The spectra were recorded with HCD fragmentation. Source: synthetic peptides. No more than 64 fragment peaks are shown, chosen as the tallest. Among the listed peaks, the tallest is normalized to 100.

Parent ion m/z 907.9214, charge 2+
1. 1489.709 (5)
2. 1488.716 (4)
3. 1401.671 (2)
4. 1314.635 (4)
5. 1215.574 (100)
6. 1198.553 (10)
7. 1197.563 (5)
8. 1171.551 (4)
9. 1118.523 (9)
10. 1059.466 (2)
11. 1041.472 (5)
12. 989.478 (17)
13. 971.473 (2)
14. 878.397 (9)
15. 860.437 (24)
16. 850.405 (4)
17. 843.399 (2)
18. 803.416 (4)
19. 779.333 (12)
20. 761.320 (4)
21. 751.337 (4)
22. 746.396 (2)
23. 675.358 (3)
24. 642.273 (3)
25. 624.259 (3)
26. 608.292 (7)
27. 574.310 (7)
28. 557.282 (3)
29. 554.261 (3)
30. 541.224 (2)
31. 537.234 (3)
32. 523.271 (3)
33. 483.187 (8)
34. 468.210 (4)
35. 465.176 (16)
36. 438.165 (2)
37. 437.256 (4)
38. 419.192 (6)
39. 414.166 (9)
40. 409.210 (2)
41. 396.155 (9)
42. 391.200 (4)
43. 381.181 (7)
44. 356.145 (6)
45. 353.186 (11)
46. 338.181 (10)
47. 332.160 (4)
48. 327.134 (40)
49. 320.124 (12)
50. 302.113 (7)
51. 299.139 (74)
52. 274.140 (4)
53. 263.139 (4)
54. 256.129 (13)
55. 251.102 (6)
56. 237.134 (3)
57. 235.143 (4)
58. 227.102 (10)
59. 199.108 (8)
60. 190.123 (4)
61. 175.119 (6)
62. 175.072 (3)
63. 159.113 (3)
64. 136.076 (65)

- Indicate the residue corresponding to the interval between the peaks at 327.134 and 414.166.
  Gap 87.032: serine (S), residue mass 87.032.

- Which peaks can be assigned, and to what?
  175.12 y1, 338.18 y2, 574.31 y4, 675.36 y5, 746.40 y6, 803.42 y7, 860.44 y8, 989.48 y9, 1118.52 y10, 1215.57 y11, 608.29 y11^2, 1314.64 y12, 1401.67 y13, 1488.72 y14, 327.13 b2, 414.17 b3, 557.28 y4-NH3, 971.47 y9-H2O, 1197.56 y11-H2O, 1198.55 y11-NH3, 396.16 b3-H2O, 483.19 b4-H2O, 299.14 a2, 175.07 int SS, 199.11 int PE-CO, 227.10 int PE, 235.14 int VY-CO, 237.13 int HV, 251.10 int YS, 256.13 int SSV-H2O, 263.14 int VY, 274.14 int SSV, 356.15 int PEE, 541.22 int PEEGGA, 136.08 Y immonium, 1489.71 y14 M+1

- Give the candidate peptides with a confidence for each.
  YYSSVPEEGGATHVYR
Confidence in the match: 99%
Not ruled out: none